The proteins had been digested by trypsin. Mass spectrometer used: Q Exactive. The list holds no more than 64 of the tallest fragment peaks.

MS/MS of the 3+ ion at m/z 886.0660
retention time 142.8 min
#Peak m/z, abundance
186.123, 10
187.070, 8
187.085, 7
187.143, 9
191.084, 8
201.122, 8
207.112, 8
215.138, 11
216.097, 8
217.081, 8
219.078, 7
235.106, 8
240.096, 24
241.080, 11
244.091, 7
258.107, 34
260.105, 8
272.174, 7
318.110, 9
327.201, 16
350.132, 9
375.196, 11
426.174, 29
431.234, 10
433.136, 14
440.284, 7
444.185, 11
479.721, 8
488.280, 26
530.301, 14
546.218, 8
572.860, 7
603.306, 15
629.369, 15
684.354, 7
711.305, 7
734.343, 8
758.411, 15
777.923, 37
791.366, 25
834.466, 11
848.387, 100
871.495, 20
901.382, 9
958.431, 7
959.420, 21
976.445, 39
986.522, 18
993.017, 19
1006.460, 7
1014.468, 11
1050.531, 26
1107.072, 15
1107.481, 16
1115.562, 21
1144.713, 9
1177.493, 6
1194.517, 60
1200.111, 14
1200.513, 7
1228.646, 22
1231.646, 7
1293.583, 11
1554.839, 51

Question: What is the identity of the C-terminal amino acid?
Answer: The residue is arginine (R).

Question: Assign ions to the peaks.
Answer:
- internal AAD, 258.107
- internal GEY, 350.132
- y3, 375.196
- y9-18^2, 479.721
- y4, 488.280
- y5, 603.306
- y6, 734.343
- y7, 791.366
- y8, 848.387
- b9, 901.382
- y9-18, 958.431
- y9-17, 959.420
- y9, 976.445
- b10, 1014.468
- y10, 1107.481
- y11-17, 1177.493
- y11, 1194.517
- y12, 1293.583

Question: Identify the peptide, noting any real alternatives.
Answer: GLSEEAADQIGEYVSMQGGMDLAER - 0.99

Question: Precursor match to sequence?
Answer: The computed m/z is 886.0670; the error is therefore -1.2 ppm.